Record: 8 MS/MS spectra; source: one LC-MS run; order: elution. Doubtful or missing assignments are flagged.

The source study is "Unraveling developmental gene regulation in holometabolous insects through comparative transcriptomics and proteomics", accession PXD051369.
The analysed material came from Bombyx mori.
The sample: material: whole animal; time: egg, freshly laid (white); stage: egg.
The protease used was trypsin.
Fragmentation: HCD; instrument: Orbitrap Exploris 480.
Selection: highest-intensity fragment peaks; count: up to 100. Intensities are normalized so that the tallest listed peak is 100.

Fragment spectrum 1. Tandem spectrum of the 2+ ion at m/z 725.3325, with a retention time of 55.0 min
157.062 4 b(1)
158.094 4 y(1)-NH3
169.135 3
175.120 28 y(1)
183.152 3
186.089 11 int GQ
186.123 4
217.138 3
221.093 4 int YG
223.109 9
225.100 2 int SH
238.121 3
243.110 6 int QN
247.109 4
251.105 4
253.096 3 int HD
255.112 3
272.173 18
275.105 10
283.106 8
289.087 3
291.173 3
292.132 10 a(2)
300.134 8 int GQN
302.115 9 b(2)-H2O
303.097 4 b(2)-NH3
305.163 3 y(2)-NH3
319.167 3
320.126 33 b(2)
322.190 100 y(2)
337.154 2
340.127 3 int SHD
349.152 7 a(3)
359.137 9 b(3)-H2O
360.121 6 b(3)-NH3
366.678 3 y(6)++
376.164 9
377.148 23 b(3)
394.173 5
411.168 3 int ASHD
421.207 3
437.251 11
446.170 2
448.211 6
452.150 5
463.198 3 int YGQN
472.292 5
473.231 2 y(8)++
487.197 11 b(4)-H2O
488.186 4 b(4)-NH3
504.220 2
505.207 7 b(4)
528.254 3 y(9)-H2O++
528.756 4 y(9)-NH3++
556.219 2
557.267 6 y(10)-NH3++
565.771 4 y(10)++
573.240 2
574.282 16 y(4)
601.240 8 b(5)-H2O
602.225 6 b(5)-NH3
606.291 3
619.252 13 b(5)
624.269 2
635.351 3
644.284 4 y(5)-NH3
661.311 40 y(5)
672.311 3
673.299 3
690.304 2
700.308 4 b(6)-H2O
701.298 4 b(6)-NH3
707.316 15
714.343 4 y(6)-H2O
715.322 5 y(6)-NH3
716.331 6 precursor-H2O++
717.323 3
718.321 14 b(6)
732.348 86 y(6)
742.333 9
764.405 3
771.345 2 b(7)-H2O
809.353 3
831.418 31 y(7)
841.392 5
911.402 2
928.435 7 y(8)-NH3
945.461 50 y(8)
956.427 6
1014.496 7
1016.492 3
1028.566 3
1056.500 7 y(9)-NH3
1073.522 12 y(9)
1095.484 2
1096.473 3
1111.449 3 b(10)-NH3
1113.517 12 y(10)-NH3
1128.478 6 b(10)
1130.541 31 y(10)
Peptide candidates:
  [Formyl]-QYGQNVASHDFR (0.80)
Precursor neutral mass: 1448.650 Da

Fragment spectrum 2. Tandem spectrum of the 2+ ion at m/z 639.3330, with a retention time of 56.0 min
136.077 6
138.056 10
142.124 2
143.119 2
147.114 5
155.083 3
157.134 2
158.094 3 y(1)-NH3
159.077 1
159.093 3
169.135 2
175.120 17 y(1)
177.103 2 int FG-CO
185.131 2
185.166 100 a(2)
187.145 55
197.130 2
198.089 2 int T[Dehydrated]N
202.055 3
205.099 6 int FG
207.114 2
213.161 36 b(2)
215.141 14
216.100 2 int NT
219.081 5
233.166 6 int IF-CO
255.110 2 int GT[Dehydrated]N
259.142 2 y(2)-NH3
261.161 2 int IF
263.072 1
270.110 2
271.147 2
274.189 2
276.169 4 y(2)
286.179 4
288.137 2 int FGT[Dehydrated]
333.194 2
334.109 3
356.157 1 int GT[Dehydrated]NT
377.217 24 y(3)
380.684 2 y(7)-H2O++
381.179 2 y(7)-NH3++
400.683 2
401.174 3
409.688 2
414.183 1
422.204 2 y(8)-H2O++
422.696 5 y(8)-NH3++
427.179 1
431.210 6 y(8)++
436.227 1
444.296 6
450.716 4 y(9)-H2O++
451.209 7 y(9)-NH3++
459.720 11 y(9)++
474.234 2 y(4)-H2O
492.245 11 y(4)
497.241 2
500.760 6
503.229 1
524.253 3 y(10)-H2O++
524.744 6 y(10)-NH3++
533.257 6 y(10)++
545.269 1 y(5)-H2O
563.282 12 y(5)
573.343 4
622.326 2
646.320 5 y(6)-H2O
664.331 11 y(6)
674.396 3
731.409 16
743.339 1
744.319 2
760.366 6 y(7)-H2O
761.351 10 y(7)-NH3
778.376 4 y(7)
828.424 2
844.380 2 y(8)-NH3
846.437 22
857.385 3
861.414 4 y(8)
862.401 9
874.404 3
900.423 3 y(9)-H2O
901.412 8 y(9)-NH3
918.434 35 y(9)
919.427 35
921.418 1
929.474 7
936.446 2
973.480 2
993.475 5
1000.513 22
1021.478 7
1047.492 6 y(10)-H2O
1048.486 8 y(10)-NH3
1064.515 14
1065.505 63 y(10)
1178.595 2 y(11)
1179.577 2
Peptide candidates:
  VIFGT[Dehydrated]NTADTTR (0.80)
  VIFGTNT[Dehydrated]ADTTR (0.05)
Precursor neutral mass: 1276.651 Da

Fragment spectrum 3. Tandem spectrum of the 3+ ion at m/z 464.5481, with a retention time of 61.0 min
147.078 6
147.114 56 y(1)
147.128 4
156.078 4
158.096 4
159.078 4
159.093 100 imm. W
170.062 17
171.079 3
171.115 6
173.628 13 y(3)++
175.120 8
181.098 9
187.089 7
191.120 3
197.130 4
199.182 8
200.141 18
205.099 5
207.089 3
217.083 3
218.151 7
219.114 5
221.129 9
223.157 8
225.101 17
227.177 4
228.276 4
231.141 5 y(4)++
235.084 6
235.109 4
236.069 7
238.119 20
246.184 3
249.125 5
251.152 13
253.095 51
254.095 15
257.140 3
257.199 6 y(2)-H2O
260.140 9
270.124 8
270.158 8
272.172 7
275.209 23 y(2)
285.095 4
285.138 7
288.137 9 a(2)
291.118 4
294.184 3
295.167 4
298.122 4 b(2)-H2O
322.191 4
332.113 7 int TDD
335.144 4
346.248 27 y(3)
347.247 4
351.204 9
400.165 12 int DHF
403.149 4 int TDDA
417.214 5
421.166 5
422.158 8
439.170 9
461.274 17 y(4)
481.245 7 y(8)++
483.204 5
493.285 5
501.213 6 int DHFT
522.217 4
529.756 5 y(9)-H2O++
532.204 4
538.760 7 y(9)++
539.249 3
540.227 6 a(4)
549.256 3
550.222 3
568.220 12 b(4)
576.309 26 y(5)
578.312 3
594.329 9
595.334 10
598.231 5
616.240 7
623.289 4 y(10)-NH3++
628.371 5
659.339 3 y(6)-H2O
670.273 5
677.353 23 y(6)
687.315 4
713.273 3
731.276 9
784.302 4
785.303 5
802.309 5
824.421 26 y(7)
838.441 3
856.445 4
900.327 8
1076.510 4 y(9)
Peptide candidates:
  [Formyl]-TWDHFTDDAKK (0.85)
Elemental formula: C62H86N16O21; Error: +5.1 ppm; Precursor neutral mass: 1390.622 Da

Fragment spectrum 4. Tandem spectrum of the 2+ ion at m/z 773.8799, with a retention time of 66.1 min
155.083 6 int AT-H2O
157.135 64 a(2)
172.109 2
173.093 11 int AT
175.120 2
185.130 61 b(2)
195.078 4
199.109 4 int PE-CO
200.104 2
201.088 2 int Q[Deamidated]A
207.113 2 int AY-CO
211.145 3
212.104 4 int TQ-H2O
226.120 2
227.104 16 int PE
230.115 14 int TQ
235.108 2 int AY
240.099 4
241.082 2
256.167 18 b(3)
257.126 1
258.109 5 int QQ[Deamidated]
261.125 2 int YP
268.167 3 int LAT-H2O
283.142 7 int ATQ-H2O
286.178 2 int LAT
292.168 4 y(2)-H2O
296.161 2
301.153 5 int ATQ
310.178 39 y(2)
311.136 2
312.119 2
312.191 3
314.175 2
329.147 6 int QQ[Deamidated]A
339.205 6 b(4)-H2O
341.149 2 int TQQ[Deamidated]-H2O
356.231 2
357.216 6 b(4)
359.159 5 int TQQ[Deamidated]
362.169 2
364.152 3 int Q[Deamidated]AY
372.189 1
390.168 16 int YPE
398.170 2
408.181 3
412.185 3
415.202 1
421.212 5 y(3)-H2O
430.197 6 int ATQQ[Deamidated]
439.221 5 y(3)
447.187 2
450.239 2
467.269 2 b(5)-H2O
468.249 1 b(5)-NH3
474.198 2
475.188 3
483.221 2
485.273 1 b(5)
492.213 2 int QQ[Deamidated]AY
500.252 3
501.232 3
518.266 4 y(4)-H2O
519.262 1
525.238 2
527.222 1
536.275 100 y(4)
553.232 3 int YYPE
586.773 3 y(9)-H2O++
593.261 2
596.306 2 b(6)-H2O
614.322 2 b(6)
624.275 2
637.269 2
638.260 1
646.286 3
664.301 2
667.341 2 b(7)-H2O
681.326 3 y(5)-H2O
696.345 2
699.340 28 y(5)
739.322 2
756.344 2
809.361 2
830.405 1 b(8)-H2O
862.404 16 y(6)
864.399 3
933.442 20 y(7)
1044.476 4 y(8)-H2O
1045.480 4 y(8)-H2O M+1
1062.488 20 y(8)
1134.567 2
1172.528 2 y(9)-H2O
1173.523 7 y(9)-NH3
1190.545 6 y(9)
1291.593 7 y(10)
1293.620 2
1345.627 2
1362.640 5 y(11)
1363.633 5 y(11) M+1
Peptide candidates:
  ALATQQ[Deamidated]AYYPEYK (0.99)
Elemental formula: C72H103N15O23; Error: +6.5 ppm; Precursor neutral mass: 1545.745 Da

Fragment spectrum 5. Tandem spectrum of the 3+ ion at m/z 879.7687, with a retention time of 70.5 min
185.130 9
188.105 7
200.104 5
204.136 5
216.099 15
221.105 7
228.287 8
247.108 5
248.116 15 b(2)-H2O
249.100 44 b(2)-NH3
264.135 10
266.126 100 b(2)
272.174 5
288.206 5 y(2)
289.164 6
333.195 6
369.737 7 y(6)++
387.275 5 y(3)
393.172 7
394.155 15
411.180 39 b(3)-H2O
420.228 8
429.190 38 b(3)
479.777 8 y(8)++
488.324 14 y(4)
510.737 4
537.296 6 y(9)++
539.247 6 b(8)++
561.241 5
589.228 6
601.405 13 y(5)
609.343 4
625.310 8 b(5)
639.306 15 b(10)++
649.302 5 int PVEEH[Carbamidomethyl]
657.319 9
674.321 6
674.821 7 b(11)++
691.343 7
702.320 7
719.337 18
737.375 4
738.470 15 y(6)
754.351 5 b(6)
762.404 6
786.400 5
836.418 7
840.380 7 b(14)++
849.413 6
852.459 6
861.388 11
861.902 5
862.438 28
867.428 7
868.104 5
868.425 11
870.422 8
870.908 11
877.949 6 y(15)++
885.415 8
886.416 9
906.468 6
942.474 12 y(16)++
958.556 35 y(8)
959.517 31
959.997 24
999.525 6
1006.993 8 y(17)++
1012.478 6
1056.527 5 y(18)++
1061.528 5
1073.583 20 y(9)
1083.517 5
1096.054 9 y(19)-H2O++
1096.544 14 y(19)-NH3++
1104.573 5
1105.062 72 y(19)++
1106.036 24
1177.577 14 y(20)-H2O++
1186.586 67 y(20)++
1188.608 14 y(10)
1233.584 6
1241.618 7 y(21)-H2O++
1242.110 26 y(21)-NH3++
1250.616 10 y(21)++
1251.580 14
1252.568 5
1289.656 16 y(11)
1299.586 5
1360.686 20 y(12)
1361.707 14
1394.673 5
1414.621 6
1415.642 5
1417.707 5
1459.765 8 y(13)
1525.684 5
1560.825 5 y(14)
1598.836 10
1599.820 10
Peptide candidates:
  HQYPVEEH[Carbamidomethyl]TVATDDGYHLTVLR (0.90)
Elemental formula: C116H173N33O38; Error: +8.5 ppm; Precursor neutral mass: 2636.284 Da

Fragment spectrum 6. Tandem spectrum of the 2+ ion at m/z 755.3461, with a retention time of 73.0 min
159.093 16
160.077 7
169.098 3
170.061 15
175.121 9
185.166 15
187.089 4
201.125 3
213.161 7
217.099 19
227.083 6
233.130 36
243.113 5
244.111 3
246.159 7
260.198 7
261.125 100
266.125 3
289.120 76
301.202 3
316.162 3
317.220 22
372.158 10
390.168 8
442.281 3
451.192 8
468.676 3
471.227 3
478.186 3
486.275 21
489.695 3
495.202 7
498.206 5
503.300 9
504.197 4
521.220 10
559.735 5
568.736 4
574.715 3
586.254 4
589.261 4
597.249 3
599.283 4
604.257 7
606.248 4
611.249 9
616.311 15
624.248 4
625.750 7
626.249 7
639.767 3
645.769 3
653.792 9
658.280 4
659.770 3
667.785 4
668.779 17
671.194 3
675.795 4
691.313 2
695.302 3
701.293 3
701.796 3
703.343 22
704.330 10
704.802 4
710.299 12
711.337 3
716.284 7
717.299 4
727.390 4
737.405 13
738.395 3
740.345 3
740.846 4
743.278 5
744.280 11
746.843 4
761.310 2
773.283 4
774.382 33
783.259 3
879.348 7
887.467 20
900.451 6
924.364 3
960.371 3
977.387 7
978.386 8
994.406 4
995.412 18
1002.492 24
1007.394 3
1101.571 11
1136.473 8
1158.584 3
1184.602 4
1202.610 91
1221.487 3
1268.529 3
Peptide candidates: no reliable match
Precursor neutral mass: 1508.678 Da

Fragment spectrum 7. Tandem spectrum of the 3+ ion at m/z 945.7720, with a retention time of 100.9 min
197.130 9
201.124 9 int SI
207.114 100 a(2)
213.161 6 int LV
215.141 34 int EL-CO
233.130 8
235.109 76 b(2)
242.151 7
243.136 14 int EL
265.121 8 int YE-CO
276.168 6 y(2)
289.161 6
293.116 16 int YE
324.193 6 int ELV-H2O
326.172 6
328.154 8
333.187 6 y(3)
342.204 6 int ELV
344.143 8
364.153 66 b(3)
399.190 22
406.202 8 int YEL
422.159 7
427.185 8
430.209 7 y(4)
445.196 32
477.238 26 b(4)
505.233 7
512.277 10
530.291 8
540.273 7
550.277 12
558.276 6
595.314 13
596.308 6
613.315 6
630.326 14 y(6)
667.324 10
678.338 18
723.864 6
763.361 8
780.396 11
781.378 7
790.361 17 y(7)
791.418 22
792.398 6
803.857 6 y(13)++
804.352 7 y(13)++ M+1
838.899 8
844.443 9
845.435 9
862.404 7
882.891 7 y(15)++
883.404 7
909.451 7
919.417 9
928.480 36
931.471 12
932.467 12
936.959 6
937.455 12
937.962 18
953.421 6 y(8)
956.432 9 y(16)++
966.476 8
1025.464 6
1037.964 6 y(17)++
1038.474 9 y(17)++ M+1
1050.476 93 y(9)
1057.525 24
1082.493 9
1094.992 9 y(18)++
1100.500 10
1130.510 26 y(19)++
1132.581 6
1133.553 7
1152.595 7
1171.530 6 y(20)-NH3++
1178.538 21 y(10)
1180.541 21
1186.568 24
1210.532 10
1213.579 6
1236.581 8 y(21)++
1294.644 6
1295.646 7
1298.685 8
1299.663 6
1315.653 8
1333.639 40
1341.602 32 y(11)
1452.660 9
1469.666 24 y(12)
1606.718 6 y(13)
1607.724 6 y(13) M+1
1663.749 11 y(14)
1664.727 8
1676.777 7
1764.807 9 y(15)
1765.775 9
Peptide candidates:
  AYELVANYFTGHQYQPYC[Carbamidomethyl]SID[Dehydrated]GTR (0.80)
  AYELVANYFTGHQYQPYC[Carbamidomethyl]S[Dehydrated]IDGTR (0.05)
Precursor neutral mass: 2834.294 Da

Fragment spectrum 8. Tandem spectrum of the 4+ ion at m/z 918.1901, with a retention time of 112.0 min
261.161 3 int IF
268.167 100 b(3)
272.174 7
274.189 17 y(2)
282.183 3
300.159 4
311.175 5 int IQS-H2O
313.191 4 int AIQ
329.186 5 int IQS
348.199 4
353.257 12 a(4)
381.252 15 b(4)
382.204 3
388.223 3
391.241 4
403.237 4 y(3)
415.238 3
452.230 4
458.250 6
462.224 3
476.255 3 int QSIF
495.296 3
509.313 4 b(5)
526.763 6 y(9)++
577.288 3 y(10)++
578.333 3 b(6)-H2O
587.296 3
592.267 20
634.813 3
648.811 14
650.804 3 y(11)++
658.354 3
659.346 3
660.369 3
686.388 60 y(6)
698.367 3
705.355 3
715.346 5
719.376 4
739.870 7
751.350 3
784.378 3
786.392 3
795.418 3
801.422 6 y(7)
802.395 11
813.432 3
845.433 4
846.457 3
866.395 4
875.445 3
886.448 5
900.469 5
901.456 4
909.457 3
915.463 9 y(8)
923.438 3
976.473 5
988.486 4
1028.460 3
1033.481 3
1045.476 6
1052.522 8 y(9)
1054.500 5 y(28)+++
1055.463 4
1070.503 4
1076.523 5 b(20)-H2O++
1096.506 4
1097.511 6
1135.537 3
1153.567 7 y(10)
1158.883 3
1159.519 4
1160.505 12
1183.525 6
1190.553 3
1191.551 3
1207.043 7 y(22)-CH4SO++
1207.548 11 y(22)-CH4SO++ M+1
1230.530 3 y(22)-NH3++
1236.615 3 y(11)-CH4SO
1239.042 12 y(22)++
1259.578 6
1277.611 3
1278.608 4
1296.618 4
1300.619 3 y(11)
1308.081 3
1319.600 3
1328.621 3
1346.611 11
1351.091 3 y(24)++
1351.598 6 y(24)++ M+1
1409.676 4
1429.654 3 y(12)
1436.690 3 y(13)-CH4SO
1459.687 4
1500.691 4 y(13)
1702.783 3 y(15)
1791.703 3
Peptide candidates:
  [Delta:H(2)C(2)]-VAAIQSIFISHPTGEMMQAMAEM[Oxidation]THNDPSVEVR (0.90)
Error: +5.9 ppm; Precursor neutral mass: 3668.731 Da